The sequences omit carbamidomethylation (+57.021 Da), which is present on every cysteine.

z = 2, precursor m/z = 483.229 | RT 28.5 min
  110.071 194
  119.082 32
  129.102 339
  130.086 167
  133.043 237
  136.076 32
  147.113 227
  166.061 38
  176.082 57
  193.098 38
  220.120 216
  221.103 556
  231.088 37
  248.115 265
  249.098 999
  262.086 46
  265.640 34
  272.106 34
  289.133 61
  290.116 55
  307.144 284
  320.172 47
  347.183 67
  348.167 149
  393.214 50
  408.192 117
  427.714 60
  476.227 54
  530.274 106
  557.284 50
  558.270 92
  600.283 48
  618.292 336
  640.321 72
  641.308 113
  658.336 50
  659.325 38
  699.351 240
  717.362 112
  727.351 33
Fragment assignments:
| m/z | ion |
|---|---|
| 147.113 | y1 +K |
| 307.144 | y2 +C |
| 408.192 | y3 +T |
| 558.270 | b4 |
| 129.102 | y1-18 |
| 130.086 | y1-17 |
| 289.133 | y2-18 |
| 290.116 | y2-17 |
| 641.308 | b5-18 |
| 530.274 | a4 |
| 110.071 | imm(H) |
| 133.043 | imm(C(cam)) |
| 136.076 | imm(Y) |
Plausible peptides:
1. KYHETCK (90%)
Mods: only the fixed ones; Formula: C41H64N12O13S; Theoretical neutral mass: 964.4437 Da; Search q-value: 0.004; From protein: Uncharacterized protein (A0A8R1WMX7); Position in protein: 280-286; Measured neutral mass: 964.443 Da; Peptide ends: one end was not made by the enzyme

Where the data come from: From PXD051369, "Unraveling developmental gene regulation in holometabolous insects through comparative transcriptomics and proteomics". In terms of species, the sample is from Bombyx mori. Sample conditions: material: whole animal; time: egg, freshly laid (white); stage: egg. Enzyme: trypsin. Recorded with HCD fragmentation (instrument: Orbitrap Exploris 480).